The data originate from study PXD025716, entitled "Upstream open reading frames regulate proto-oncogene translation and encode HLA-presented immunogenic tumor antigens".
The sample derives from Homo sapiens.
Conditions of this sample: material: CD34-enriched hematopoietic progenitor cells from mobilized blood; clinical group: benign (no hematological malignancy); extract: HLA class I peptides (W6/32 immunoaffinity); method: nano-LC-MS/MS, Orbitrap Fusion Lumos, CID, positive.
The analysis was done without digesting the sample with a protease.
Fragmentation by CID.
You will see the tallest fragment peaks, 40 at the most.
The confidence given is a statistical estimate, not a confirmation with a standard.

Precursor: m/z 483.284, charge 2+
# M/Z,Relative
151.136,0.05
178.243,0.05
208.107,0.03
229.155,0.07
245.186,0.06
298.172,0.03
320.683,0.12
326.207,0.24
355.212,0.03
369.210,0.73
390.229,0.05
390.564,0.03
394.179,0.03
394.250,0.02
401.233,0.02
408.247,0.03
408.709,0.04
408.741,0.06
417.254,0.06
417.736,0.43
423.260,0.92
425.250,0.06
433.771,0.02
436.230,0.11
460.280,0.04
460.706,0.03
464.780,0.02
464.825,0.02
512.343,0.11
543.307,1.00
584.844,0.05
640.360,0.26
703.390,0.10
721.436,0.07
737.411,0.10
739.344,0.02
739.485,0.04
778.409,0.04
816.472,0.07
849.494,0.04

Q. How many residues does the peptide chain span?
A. Peptide length = 9 residues.

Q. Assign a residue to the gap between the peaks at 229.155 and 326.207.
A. A residue mass of 97.053, that of proline (P), matches the observed gap of 97.052.

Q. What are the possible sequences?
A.
* MIRAAPPPL - 99%

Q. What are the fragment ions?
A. 229.155 y2, 326.207 y3, 423.260 y4, 721.436 y7, 401.233 b3, 543.307 b5, 640.360 b6, 320.683 b6 2+, 737.411 b7, 369.210 b7 2+, 417.736 b8 2+

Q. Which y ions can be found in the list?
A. y2, y3, y4 and y7.

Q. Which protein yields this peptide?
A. Lysosomal protective protein (CTSA, P10619), residues 1 to 9.

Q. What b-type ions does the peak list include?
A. b3, b5, b6, b7 and b8.